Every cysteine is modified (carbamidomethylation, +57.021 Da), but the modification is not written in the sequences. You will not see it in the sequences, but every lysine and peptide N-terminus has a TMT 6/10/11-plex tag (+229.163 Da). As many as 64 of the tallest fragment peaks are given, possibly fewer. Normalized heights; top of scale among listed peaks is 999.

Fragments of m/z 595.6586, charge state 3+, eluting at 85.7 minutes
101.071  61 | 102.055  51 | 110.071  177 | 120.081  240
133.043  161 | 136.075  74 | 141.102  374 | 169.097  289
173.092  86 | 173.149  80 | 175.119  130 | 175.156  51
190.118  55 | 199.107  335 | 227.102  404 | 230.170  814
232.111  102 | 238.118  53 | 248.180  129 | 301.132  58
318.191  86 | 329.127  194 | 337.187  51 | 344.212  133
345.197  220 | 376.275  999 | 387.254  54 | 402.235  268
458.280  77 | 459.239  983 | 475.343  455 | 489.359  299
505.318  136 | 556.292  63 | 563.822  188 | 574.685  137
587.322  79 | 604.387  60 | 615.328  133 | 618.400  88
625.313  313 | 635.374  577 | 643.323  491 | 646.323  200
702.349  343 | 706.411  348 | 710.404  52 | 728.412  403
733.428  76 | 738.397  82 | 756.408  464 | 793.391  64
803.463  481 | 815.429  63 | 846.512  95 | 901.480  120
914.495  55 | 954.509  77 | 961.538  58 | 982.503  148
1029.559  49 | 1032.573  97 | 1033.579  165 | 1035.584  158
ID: NDPSLPEPACVK (confidence 0.99)
Modifications: only the fixed ones | Theoretical neutral mass: 1783.9544 Da | Explained intensity: 70% | Bond coverage: 10 of 11 | Species: Mus musculus | Stretches of unproven order: P6-E7
Marked peaks: [(102.055, "imm E"), (133.043, "imm C(cam)"), (141.102, "int. PA-CO"), (169.097, "int. PA"), (199.107, "int. PE-CO"), (227.102, "int. PE"), (230.170, "cleaved tag"), (318.191, "y3++"), (329.127, "int. PAC"), (344.212, "b1+"), (345.197, "y4-NH3++"), (376.275, "y1+"), (402.235, "y5++"), (459.239, "b2+"), (475.343, "y2+"), (556.292, "b3+"), (615.328, "a4+"), (625.313, "b4-H2O+"), (635.374, "y3+"), (643.323, "b4+"), (706.411, "y4+"), (728.412, "a5+"), (738.397, "b5-H2O+"), (756.408, "b5+"), (803.463, "y5+"), (914.495, "y6-H2O+"), (954.509, "a7+"), (982.503, "b7+"), (1029.559, "y7+")]

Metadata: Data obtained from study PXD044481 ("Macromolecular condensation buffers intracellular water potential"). Sample organism: Mus musculus. Proteins were proteolysed with trypsin. The spectra come from Q Exactive, and fragmentation was by HCD.